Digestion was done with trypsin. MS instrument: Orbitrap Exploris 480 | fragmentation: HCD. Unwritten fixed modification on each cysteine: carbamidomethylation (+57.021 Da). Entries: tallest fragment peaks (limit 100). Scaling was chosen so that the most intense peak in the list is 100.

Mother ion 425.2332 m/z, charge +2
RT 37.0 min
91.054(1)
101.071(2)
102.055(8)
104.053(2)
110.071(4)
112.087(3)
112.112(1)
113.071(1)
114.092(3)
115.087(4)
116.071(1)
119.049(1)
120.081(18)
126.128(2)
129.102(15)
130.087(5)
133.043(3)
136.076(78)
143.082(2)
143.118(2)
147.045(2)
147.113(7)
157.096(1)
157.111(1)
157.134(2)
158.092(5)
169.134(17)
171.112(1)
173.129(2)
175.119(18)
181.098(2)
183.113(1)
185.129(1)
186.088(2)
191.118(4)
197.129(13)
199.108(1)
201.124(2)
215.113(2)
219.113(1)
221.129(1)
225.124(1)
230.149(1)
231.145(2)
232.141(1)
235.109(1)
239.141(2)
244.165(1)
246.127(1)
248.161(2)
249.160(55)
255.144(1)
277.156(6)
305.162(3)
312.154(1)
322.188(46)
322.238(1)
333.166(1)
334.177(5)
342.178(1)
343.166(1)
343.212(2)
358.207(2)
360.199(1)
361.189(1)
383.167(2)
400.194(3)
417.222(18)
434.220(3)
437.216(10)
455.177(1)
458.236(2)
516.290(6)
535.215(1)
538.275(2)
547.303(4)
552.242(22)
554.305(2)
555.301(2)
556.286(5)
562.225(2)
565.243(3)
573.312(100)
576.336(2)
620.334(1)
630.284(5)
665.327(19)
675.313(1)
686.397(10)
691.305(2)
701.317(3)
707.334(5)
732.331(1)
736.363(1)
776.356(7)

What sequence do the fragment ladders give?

A precursor at m/z 425.2332 with charge 2+ means a neutral mass of 848.452 Da.

We read the y series from the C-terminus, starting from water plus a proton (19.018):
y1 175.119: +156.101 = R
y2 232.141: +57.022 = G
y3 360.199: +128.058 = Q
y4 417.222: +57.023 = G
y5 516.290: +99.068 = V
y6 573.312: +57.022 = G
y7 686.397: +113.085 = L/I
MH+ minus the last y ion: 163.06 = Y

b ladder, starting at 1.007 for a proton, read from the N-terminus:
b2 277.156: +276.149 = a gap that could be L/I + Y
b3 334.177: +57.021 = G

Record: peptide YIGVGQGR, matched; mass 848.450 Da, calculated. Note that the steps do not separate L from I.

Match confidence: confident
Interpreted peaks:
- 573.312: y_6
- 136.076: imm. Y
- 249.160: a_2
- 417.222: y_4
- 175.119: y_1
- 129.102: int(GV-CO)
- 686.397: y_7
- 277.156: b_2
- 516.290: y_5
- 334.177: b_3
- 158.092: y_1-NH3
- 556.286: y_6-NH3
- 112.087: imm. R-NH3
- 400.194: y_4-NH3
- 101.071: imm. Q
- 186.088: int(GQ)
- 215.113: y_2-NH3
- 143.118: int(IG-CO)
- 360.199: y_3
- 232.141: y_2
- 342.178: int(GVGQ)
- 157.096: int(GV)
- 171.112: int(IG)